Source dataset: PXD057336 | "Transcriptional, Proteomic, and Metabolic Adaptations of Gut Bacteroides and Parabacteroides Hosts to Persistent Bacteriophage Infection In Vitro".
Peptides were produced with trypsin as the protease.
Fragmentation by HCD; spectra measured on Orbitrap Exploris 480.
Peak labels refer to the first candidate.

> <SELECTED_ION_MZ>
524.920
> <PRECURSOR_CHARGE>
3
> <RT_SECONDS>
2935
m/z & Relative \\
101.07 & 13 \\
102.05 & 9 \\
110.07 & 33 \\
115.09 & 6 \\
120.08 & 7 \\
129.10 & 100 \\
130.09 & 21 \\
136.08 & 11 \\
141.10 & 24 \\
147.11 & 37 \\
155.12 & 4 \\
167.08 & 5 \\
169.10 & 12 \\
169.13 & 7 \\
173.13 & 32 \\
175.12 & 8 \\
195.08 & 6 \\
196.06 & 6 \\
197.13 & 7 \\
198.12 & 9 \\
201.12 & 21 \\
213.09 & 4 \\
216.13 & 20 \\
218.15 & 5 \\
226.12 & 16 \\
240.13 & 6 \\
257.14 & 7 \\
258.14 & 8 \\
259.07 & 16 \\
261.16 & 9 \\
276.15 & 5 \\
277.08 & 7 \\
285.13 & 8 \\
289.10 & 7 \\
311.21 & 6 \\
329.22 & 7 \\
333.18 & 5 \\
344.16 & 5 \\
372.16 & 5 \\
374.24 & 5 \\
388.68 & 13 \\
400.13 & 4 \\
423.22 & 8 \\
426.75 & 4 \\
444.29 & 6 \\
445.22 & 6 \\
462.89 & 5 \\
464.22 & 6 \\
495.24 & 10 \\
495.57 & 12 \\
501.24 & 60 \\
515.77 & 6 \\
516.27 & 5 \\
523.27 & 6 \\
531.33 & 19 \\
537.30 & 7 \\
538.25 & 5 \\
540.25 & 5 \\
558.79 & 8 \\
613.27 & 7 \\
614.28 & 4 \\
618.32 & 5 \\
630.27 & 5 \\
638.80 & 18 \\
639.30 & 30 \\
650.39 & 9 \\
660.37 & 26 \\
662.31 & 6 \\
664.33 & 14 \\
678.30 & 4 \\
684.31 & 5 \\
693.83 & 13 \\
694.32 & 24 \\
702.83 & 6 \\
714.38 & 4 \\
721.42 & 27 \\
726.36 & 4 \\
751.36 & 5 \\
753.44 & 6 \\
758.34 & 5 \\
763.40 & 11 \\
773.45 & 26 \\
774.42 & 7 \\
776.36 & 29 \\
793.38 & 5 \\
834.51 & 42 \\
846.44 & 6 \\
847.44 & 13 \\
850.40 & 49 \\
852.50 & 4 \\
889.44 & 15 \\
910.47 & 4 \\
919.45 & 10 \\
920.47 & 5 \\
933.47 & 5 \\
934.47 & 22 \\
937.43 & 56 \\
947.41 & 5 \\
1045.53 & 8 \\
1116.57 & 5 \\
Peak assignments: 101.07: immonium Q; 102.05: immonium E; 110.07: immonium H; 120.08: immonium F; 129.10: y1-H2O; 130.09: y1-NH3; 141.10: a2; 147.11: y1; 169.10: b2; 258.14: y2-H2O; 276.15: y2; 289.10: int(C[+57.0215]AG); 388.68: y6++; 423.22: y3; 445.22: y7++; 501.24: y13+++; 523.27: y9++; 538.25: y4; 558.79: y10++; 613.27: int(PQC[+57.0215]AGV); 638.80: y11++; 639.30: y5; 684.31: b7; 693.83: y12-H2O++; 694.32: y12-NH3++; 702.83: y12++; 751.36: y13++; 758.34: y6-H2O; 776.36: y6; 889.44: y7; 1045.53: y9; 1116.57: y10
Match: APQC[+57.0215]AGVIHTDFEK
Conf.: very high, 99%
PTMs: carbamidomethylation on C4
Formula: C68H105N19O22S
Bonds covered: 12 of 13
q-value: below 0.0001
Order not fixed by the main ion series: G6-V7
Further peaks fit a co-eluting peptide: SKLALYINK/2 at m/z 525.32, with 216.13: b2; 261.16: y2; 329.22: b3; 374.24: y3; 537.30: y4; 650.39: y5; 721.42: y6; 834.51: y7